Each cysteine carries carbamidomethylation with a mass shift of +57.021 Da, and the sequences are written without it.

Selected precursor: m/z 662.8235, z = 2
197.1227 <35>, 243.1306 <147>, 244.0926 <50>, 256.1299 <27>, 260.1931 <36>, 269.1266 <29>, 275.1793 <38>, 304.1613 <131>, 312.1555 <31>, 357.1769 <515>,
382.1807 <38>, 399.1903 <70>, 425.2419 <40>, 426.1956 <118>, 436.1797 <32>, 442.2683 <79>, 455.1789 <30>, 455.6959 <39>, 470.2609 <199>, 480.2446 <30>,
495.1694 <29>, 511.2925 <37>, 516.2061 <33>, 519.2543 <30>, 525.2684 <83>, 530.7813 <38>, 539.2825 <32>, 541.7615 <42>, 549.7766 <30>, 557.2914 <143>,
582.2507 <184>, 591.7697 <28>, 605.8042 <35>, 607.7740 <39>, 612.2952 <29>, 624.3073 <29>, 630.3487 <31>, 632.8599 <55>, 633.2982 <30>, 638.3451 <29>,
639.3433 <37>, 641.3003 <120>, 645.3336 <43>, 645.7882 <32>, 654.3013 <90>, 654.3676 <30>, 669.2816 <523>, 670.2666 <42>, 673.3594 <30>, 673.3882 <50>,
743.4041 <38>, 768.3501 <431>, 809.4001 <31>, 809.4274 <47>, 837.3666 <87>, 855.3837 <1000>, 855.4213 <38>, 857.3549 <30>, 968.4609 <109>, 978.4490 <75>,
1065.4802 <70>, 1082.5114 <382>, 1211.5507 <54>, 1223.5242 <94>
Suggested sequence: LENISVSYDER
Probability correct: 99%
Could also be: nothing close
Modified residues: none
Share of listed intensity explained: 68%
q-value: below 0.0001
Protein: ABC transporter related (Fjoh_2622, A5FGL8)
Organism: Flavobacterium johnsoniae
Precursor neutral mass: 1323.632 Da
Order not fixed by the main ion series: Y8-D9, E10-R11
Explained peaks: y7 at 855.38, y5 at 669.28, b3 at 357.18, y6 at 768.35, y9 at 1082.51, b4 at 470.26, y4 at 582.25, b2 at 243.13, b5 at 557.29, y2 at 304.16, y8 at 968.46, y7-18 at 837.37, a4 at 442.27, y9-17 at 1065.48, y10 at 1211.55, int(EN) at 244.09, y9^2+ at 541.76, b5-18 at 539.28, int(SYDE) at 495.17, b6-18 at 638.35

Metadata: Organism: Flavobacterium johnsoniae. Sample conditions: medium: CYE medium. Protease used: trypsin. MS used: timsTOF Pro.